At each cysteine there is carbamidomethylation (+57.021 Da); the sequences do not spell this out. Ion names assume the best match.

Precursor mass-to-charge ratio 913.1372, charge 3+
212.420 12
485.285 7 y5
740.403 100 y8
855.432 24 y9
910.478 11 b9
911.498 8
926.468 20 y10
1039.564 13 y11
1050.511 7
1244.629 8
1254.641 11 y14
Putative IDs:
1. ELFAAAHAVSASSQLSGALADPSAPAAAR (0.90)
Mods: none; Chemical formula: C118H189N35O40; Bonds covered: 7 of 28; Order not fixed by the main ion series: E1-V9, S10-L15, S16-A18, P22-A24, P25-R29

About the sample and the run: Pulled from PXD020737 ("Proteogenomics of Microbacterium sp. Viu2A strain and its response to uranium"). The material is from Microbacterium sp. The sample: strain: Viu2A. Enzyme: trypsin. Instrument | Q Exactive HF.